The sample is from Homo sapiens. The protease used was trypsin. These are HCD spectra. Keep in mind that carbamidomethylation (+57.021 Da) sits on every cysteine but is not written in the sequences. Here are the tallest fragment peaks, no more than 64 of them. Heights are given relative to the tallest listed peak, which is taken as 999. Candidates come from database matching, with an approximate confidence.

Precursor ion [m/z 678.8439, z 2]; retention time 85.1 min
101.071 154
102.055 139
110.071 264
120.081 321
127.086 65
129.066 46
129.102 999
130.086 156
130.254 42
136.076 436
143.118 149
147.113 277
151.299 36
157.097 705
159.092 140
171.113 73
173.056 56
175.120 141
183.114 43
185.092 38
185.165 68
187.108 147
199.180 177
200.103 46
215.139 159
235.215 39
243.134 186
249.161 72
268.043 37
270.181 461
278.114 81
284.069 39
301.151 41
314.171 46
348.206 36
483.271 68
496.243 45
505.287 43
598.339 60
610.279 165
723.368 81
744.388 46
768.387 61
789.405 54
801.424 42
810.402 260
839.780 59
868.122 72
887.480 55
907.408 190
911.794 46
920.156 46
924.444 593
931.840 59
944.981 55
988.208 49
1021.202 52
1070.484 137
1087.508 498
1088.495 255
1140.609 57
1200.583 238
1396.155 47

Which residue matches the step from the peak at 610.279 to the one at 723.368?
That is a gap of 113.089, so it matches leucine or isoleucine (L/I) (residue mass 113.084).

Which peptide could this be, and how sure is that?
* [Carbamyl]-ILYNSLNDSFK | 0.99

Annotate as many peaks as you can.
129.102 is a1, 157.097 is b1, 924.444 is y8, 1087.508 is y9, 270.181 is b2, 136.076 is immonium Y, 120.081 is immonium F, 147.113 is y1, 810.402 is y7, 1200.583 is y10, 907.408 is y8-NH3, 610.279 is y5, 130.086 is y1-NH3, 1070.484 is y9-NH3, 723.368 is y6, 278.114 is int. YN, 496.243 is y4

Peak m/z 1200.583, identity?
Peak at m/z 1200.583, assigned y10: the last 10 residues (LYNSLNDSFK), charge 1+.